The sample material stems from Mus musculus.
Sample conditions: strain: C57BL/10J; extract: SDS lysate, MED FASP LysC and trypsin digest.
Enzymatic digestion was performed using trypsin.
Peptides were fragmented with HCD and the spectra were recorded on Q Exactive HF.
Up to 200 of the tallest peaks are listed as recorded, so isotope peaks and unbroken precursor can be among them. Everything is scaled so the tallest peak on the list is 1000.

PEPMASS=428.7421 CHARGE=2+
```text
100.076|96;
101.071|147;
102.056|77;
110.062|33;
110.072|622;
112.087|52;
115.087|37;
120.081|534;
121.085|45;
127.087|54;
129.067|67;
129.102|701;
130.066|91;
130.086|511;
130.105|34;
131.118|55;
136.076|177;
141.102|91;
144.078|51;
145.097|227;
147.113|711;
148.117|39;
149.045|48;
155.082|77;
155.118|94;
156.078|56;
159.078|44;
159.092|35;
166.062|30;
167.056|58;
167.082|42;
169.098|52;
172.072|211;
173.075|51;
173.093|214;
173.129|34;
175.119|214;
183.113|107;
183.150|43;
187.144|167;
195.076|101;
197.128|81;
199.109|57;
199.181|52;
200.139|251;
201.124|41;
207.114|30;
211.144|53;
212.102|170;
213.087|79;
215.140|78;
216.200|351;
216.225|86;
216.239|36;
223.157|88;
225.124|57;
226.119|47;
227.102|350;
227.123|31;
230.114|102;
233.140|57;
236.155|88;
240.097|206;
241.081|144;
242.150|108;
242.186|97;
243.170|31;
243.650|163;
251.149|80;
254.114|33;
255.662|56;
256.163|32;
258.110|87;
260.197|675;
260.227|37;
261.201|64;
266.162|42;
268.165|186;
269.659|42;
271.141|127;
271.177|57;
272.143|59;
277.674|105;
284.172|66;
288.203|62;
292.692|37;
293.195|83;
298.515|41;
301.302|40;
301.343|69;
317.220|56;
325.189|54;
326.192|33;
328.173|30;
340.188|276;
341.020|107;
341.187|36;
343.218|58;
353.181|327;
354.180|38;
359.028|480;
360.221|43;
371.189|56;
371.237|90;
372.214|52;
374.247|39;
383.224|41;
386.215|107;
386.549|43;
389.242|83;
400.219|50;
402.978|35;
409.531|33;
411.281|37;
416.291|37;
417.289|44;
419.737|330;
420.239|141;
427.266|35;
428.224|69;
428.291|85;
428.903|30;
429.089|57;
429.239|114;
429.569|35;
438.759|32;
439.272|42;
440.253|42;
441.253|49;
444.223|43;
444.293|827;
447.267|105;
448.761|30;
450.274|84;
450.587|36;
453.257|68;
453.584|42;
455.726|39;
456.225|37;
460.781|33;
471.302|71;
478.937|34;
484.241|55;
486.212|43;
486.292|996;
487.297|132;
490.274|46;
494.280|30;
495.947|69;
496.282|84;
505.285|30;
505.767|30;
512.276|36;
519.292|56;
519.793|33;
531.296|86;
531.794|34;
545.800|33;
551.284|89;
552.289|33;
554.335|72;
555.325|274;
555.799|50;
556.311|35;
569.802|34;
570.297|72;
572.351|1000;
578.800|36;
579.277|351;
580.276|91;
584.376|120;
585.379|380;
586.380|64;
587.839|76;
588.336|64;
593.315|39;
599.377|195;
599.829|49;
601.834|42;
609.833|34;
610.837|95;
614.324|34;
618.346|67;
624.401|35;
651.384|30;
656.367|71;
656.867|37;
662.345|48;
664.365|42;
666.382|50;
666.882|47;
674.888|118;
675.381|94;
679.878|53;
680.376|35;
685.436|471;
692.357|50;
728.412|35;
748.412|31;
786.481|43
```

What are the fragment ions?
* 101.071 = a1
* 102.056 = E immonium
* 129.102 = y1-H2O
* 130.086 = y1-NH3
* 130.105 = y1-H2O iso1
* 147.113 = y1
* 148.117 = y1 iso1
* 230.114 = a2
* 240.097 = b2-H2O
* 241.081 = b2-NH3
* 242.186 = y2-H2O
* 243.170 = y2-NH3
* 243.650 = y4++
* 258.110 = b2
* 260.197 = y2
* 261.201 = y2 iso1
* 340.188 = int ELP
* 341.187 = int ELP iso1
* 353.181 = b3-H2O
* 371.189 = b3
* 372.214 = y3-NH3
* 389.242 = y3
* 419.737 = parent-H2O++
* 420.239 = parent-H2O++ iso1
* 486.292 = y4
* 487.297 = y4 iso1
* 579.277 = b5-H2O
* 580.276 = b5-H2O iso1
* 599.377 = y5
* 692.357 = b6-H2O
* 728.412 = y6

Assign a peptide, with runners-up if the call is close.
{"QELPELK": "almost certain"}

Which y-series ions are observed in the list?
y1, y2, y3, y4, y5 and y6.

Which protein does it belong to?
Glycerophosphocholine phosphodiesterase GPCPD1 (Gpcpd1, Q8C0L9), residues 635 to 641.

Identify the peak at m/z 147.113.
The peak at m/z 147.113 is assigned to y1, which represents the last residue (K), charge 1+.

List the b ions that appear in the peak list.
b2 and b3.